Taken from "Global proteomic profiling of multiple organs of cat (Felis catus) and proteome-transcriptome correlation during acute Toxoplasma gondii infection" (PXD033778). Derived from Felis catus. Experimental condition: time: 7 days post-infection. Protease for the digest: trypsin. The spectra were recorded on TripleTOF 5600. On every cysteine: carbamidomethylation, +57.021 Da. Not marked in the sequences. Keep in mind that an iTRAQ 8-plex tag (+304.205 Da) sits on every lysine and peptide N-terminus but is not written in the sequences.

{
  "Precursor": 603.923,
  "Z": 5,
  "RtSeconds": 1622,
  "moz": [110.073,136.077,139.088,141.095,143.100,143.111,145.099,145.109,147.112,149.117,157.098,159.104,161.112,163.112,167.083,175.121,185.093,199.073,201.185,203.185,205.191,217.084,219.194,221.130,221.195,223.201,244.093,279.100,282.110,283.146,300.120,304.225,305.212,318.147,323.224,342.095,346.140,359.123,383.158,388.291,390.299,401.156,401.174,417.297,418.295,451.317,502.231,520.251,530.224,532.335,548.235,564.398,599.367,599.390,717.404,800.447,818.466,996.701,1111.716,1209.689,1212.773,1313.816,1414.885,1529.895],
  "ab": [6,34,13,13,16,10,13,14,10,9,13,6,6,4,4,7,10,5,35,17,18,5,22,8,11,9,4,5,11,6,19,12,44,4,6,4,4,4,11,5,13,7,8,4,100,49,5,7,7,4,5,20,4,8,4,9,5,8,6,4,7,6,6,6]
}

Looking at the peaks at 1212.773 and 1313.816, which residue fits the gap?
The observed gap, 101.043, agrees with the residue mass of threonine (T), 101.048.

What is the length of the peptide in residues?
18 residues in total.

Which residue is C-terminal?
Lysine, K.

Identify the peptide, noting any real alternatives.
IPSDTFYDNEDTTTDKLK
Match probability: 99%

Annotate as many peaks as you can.
Imm-Y 136.08
internal-PSD 300.12
tag ion 305.21
a1 390.30
b1 418.30
y1 451.32
internal-PSDTF 548.24
y2 564.40
b4 717.40
b5-18 800.45
b5 818.47
y3 996.70
y4 1111.72
y5 1212.77
y6 1313.82
y7 1414.89
y8 1529.90

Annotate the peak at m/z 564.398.
The identity of the m/z 564.398 peak is y2: the last 2 residues (LK), charge 1+.

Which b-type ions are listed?
b1, b4 and b5.